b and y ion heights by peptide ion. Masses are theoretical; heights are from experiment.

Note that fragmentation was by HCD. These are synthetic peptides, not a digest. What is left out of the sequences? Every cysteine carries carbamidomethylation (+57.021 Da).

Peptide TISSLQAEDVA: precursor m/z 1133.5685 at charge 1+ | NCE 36
215.139=100 "b2"
302.171=25 "b3"
389.203=15 "b4"
502.287=9 "b5"
630.346=5 "b6"
701.383=5 "b7"

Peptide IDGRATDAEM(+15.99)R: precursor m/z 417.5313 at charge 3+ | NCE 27
175.119=1 "y1"
229.118=2 "b2"
261.621=1 "y4++"
307.666=1 "b6++"
319.134=1 "y5++"
322.154=2 "y2"
365.180=1 "b7++"
451.197=2 "y3"
483.227=1 "y8++"
511.738=28 "y9++"
522.234=5 "y4"
569.251=100 "y10++"
614.326=1 "b6"
637.261=1 "y5"
729.353=1 "b7"
738.309=1 "y6"
800.390=1 "b8"
809.346=1 "y7"

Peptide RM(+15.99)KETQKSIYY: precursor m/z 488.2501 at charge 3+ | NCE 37
182.081=100 "y1"
281.144=6 "b4++"
304.144=8 "b2"
331.668=2 "b5++"
345.145=25 "y2"
395.697=3 "b6++"
401.211=2 "y6++"
432.239=9 "b3"
451.735=3 "y7++"
459.745=31 "b7++"
503.261=40 "b8++"
559.803=13 "b9++"
561.281=7 "b4"
641.335=5 "b10++"
662.329=3 "b5"
673.356=3 "y5"
790.388=16 "b6"
902.462=2 "y7"
918.483=5 "b7"

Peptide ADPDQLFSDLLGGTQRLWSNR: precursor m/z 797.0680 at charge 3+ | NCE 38
175.119=18 "y1"
562.273=7 "y4"
587.807=16 "y10++"
644.349=14 "y11++"
675.357=6 "y5"
700.891=51 "y12++"
758.405=17 "y13++"
801.921=52 "y14++"
875.455=100 "y15++"
931.997=35 "y16++"
996.026=21 "y17++"
1053.540=24 "y18++"
1102.066=9 "y19++"

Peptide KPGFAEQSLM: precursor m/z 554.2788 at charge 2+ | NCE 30
150.058=92 "y1"
226.155=3 "b2"
263.142=28 "y2"
283.176=1 "b3"
350.174=4 "y3"
379.695=8 "b7++"
423.211=15 "b8++"
430.245=5 "b4"
478.233=1 "y4"
479.753=3 "b9++"
501.282=7 "b5"
758.383=26 "b7"
845.415=100 "b8"
958.499=57 "b9"

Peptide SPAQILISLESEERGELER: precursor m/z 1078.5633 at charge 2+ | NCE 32
175.119=100 "y1"
384.188=55 "b4"
417.246=31 "y3"
497.272=42 "b5"
552.768=17 "y9++"
603.310=21 "y5"
610.356=36 "b6"
759.411=25 "y6"
888.453=25 "y7"
986.521=33 "y17++"
1433.687=25 "y12"
1659.855=25 "y14"
1982.008=24 "b18"

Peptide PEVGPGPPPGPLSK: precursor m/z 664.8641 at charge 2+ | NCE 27
147.113=14 "y1"
227.103=100 "b2"
234.145=18 "y2"
326.171=64 "b3"
383.193=39 "b4"
396.734=7 "y8++"
444.282=7 "y4"
473.771=37 "y10++"
502.282=26 "y11++"
537.267=16 "b6"
551.816=39 "y12++"
598.356=10 "y6"
616.338=8 "y13++"
634.320=6 "b7"
695.409=20 "y7"
731.372=4 "b8"
792.461=47 "y8"
849.483=19 "y9"
885.446=8 "b10"
946.536=72 "y10"
1003.557=83 "y11"
1095.583=10 "b12"
1102.625=46 "y12"
1182.615=5 "b13"
1231.668=7 "y13"

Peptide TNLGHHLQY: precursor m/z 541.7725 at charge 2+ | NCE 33
182.081=18 "y1"
216.098=100 "b2"
310.140=10 "y2"
329.182=6 "b3"
330.664=4 "b6++"
349.174=1 "y5++"
377.685=1 "y6++"
386.203=1 "b4"
387.206=14 "b7++"
423.224=2 "y3"
434.227=7 "y7++"
451.236=21 "b8++"
491.249=6 "y8++"
523.262=7 "b5"
560.283=19 "y4"
660.321=18 "b6"
697.342=7 "y5"
754.363=21 "y6"
773.405=15 "b7"
867.447=16 "y7"
901.464=3 "b8"
981.490=2 "y8"